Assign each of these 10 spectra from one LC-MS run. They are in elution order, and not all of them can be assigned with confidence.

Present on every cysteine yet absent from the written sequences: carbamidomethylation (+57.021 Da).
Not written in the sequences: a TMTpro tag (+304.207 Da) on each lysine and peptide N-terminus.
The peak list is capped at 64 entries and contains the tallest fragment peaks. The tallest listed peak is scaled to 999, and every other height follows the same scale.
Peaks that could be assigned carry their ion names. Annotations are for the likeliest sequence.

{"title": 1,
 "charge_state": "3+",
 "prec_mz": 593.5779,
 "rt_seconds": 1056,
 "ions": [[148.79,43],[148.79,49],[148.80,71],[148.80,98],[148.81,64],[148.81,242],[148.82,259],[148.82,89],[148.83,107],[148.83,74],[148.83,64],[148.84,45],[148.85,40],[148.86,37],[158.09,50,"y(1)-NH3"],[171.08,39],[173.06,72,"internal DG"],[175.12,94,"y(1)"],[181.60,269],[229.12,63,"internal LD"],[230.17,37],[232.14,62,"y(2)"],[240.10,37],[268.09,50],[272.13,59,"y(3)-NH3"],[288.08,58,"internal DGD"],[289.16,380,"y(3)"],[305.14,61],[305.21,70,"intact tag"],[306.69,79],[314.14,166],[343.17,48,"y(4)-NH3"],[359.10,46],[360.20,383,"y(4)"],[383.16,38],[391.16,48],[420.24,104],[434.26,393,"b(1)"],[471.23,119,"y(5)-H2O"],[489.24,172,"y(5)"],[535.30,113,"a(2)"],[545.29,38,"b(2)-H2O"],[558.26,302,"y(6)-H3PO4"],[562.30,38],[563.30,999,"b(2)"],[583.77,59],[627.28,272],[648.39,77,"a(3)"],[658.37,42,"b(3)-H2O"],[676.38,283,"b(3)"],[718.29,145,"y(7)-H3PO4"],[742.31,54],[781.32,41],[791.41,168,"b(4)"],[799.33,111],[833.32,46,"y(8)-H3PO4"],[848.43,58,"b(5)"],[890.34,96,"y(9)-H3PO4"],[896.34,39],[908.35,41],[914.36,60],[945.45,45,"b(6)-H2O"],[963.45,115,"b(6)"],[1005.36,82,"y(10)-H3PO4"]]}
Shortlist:
- EELDGDCS[+79.9663]EAGGR | very high, 99%
Cleavages seen: 11 of 12
Measured neutral mass: 1777.712 Da
Order not shown by the fragments: C7-S8

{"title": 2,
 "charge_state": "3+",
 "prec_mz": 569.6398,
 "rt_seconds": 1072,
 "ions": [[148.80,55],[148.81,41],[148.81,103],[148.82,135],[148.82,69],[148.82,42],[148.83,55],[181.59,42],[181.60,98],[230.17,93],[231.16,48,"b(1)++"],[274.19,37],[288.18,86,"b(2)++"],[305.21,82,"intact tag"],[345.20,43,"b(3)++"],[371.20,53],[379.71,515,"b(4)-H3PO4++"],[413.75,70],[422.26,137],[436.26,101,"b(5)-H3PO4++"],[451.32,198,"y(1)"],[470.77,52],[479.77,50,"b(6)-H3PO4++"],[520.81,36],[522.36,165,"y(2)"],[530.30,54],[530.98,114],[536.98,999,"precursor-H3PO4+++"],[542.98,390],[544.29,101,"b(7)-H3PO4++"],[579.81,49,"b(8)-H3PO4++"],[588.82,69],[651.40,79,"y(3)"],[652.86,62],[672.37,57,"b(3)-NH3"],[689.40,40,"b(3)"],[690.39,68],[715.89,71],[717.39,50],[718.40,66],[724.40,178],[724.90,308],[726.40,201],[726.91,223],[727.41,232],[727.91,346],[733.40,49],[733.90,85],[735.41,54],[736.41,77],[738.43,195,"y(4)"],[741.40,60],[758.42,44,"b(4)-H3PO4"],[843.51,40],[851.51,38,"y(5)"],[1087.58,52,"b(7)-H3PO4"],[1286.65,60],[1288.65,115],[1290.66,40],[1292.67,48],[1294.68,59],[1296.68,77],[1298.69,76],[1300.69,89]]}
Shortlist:
- RNNS[+79.9663]ISEAK | very high, 99%
Cleavages seen: 8 of 8
Measured neutral mass: 1705.898 Da
Order not shown by the fragments: none

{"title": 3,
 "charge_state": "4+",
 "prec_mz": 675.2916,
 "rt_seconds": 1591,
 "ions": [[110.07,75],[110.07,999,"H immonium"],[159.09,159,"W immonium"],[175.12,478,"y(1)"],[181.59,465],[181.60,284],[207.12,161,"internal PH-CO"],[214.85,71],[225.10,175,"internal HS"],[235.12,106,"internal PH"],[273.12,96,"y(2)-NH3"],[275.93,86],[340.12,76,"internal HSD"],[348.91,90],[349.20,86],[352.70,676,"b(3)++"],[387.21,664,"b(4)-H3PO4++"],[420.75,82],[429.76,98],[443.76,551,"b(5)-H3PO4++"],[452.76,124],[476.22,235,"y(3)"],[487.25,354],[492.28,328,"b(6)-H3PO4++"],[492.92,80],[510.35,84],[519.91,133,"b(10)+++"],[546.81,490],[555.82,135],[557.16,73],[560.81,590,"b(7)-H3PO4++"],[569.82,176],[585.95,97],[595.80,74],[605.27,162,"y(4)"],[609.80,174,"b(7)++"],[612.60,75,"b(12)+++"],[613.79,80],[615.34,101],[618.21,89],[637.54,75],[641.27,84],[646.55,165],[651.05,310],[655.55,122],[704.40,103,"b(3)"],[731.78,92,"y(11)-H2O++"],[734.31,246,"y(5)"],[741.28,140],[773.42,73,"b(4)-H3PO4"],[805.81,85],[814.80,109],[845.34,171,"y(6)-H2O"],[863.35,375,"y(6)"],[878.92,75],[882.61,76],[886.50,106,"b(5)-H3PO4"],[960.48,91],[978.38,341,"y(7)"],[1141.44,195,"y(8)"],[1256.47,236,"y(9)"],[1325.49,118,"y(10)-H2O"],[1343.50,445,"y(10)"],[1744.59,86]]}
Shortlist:
- RQDS[+79.9663]IPHHSDYDEEEWDR | very high, 99%
Cleavages seen: 11 of 17
Measured neutral mass: 2697.137 Da
Order not shown by the fragments: R1-D3, S4-H7, W16-D17

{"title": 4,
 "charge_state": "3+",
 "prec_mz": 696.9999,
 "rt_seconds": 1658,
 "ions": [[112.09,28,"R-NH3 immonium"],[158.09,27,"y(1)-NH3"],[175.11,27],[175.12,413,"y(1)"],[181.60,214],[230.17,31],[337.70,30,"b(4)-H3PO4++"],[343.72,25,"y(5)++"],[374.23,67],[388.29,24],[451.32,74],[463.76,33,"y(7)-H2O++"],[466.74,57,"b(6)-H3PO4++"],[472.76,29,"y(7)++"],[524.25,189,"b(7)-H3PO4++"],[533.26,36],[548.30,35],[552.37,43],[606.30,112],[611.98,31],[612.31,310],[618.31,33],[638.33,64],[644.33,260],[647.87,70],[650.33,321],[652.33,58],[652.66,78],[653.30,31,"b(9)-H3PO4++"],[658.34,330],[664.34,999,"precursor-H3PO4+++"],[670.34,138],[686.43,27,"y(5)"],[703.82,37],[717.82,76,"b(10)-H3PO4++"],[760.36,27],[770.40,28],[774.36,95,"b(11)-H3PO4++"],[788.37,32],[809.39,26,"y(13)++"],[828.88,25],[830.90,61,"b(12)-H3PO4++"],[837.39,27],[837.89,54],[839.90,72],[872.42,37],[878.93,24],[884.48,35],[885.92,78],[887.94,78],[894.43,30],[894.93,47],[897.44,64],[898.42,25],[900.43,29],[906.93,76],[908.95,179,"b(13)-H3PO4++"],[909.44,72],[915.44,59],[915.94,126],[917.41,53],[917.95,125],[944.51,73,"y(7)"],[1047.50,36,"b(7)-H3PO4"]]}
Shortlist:
- S[+79.9663]SGREEDEEELLRR | high, 95%
Cleavages seen: 4 of 13
Measured neutral mass: 2087.978 Da
Order not shown by the fragments: S2-D7, E10-R13

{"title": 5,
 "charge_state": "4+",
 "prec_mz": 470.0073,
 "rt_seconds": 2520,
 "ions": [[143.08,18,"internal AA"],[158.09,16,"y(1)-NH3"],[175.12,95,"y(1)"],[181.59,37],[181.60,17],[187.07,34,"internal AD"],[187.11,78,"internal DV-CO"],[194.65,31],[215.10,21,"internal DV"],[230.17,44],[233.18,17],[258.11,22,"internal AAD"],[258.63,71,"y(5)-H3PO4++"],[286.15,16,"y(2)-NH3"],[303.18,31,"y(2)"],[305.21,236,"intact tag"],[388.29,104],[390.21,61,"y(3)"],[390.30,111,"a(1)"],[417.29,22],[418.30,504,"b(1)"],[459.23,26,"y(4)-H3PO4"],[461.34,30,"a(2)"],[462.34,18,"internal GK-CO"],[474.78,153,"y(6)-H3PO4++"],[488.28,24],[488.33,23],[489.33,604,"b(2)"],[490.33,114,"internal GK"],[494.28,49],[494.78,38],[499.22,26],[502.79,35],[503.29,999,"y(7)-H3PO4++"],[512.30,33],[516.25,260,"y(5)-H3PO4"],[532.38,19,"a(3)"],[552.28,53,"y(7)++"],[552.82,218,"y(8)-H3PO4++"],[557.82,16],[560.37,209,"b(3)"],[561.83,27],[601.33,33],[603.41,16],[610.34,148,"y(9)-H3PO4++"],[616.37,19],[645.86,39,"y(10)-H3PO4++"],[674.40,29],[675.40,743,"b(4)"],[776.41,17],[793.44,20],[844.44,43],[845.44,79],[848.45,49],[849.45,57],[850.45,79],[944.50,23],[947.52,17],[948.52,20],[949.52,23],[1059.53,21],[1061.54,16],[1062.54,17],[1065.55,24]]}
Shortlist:
- LAADVGKGS[+79.9663]SQR | high, 95%
Cleavages seen: 8 of 11
Measured neutral mass: 1876.000 Da
Order not shown by the fragments: G6-S9

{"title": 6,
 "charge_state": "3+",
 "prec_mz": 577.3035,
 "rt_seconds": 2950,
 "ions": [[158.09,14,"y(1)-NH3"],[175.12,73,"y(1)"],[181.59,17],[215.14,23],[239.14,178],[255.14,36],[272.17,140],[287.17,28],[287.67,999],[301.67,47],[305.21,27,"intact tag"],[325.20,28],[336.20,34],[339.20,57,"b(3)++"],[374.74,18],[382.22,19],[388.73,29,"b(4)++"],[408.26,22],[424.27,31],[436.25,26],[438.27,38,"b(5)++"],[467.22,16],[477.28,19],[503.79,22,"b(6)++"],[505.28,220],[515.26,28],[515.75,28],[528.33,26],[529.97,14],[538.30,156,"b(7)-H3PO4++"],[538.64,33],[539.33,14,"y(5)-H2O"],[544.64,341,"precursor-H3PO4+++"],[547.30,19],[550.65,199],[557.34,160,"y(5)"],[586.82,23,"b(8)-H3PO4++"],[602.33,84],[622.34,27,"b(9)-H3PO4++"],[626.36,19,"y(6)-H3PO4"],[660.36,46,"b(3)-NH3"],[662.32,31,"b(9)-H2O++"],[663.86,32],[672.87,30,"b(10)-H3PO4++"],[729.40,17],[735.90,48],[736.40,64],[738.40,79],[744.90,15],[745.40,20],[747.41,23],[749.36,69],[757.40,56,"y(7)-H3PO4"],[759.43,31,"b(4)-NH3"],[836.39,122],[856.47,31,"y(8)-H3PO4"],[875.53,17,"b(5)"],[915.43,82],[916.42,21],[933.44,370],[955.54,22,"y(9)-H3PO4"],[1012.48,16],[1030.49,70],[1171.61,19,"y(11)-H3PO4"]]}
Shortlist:
- RSEVVMS[+79.9663]PATLR | very high, 99%
Cleavages seen: 6 of 11
Measured neutral mass: 1728.889 Da
Order not shown by the fragments: R1-E3, P8-L11

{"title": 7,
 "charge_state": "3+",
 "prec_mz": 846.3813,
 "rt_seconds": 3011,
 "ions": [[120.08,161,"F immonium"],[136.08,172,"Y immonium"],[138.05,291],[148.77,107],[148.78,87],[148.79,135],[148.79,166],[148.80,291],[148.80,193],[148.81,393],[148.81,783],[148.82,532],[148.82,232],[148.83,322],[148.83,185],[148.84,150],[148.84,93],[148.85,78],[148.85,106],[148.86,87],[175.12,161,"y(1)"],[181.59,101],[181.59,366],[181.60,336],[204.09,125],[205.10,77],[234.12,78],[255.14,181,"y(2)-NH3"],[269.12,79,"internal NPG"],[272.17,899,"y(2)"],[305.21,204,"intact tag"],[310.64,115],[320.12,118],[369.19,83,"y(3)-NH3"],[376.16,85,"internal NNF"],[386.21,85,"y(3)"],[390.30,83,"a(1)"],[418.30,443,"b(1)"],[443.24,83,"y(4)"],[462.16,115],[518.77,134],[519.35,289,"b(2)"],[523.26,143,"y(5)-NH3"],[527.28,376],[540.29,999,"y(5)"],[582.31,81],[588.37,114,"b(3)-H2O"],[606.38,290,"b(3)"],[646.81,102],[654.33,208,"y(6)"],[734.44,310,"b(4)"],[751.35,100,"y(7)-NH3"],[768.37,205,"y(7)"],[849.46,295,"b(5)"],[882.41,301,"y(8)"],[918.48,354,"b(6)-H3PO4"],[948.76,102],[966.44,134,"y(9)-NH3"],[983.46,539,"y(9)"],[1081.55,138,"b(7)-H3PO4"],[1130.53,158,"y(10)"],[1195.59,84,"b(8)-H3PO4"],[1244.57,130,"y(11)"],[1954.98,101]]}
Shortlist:
- LTSQDS[+79.9663]YNNFTNNNPGNPR | very high, 99%
Cleavages seen: 16 of 18
Measured neutral mass: 2536.122 Da
Order not shown by the fragments: S6-N8

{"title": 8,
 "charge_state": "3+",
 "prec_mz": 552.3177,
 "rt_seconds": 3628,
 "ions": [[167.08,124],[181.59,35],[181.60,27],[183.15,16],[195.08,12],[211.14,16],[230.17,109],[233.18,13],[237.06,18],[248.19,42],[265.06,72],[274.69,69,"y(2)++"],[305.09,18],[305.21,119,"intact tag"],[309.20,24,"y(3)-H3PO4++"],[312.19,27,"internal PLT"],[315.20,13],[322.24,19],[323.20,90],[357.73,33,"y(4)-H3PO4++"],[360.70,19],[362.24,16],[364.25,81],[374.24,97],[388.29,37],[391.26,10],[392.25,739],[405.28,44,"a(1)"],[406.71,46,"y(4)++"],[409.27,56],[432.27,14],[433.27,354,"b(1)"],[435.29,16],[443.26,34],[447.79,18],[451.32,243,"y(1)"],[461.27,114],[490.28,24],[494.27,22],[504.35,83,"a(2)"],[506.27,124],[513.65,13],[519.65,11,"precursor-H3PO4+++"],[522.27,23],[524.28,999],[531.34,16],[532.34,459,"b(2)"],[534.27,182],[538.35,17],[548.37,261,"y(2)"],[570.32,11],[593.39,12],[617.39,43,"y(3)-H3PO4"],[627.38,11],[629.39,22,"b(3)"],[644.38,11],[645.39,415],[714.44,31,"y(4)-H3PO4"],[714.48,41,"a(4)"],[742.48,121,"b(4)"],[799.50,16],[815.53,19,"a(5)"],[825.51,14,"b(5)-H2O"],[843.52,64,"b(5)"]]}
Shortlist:
- QVPLTPS[+79.9663]PK | very high, 99%
Cleavages seen: 7 of 8
Measured neutral mass: 1653.931 Da
Order not shown by the fragments: P6-S7

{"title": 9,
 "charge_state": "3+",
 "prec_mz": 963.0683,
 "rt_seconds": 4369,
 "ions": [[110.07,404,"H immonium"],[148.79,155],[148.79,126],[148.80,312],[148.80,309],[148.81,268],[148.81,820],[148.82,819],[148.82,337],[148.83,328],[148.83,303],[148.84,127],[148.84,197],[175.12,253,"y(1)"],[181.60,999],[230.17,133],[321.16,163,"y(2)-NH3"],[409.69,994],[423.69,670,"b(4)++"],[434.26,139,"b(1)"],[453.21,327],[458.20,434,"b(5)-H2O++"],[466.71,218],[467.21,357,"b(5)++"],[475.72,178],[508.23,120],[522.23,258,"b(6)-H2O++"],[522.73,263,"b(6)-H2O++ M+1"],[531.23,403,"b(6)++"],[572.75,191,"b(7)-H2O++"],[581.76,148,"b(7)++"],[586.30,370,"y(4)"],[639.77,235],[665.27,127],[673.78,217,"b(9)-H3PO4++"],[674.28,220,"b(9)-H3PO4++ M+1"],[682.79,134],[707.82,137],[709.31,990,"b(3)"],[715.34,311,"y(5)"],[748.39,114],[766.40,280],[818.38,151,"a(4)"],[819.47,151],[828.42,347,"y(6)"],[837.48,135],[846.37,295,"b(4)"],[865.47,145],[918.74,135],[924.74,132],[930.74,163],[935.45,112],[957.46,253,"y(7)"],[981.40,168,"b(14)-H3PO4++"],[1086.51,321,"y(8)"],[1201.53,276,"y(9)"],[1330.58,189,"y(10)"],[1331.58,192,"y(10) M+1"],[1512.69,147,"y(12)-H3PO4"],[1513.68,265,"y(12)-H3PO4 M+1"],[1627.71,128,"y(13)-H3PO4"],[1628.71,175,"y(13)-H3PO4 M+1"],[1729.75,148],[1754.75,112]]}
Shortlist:
- ECDHSQTDS[+79.9663]LEDEEIETFYR | high, 85%
- ECDHS[+79.9663]QTDSLEDEEIETFYR | very low, 10%
Localization is not certain.
Cleavages seen: 14 of 19
Measured neutral mass: 2886.183 Da
Order not shown by the fragments: C2-D3, D8-L10, T17-Y19

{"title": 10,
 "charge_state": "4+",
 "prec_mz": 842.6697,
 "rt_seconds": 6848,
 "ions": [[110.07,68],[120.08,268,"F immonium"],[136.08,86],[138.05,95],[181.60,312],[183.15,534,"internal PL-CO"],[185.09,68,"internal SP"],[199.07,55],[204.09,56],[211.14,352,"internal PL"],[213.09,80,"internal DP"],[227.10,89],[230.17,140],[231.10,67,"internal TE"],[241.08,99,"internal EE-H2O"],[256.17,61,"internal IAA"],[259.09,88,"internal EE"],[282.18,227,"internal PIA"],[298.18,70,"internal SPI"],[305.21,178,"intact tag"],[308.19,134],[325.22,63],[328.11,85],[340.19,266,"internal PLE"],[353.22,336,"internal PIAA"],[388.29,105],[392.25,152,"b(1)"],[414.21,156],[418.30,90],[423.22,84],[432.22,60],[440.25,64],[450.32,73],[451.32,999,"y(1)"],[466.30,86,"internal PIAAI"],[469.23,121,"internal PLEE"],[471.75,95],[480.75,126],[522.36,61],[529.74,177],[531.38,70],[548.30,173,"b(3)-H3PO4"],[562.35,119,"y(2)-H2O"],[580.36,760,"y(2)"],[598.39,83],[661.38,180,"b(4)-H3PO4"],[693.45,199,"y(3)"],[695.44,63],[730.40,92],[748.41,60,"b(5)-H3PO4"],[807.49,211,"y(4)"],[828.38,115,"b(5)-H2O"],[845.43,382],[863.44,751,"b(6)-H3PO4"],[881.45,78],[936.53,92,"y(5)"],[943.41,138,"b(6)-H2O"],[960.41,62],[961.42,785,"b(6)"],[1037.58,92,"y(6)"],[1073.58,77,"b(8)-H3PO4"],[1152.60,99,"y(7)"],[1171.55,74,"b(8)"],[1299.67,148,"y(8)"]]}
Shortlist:
- SSS[+79.9663]LSDPLEESSPIAAIFDTENLEK | low, 50%
- SS[+79.9663]SLSDPLEESSPIAAIFDTENLEK | low, 45%
Localization is not certain.
Measured neutral mass: 3366.650 Da

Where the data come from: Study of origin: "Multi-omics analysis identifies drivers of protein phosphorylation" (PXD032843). The analysed material came from Mus musculus. Sample conditions: strain: Collaborative Cross strains (mixed in multiplex); material: heart; treatment: fasted 6 hours; extract: Fe-NTA phosphopeptide enrichment; multiplexed samples: male and female mice of 58 Collaborative Cross strains plus pooled reference. Enzyme: trypsin. Fragmentation technique: HCD.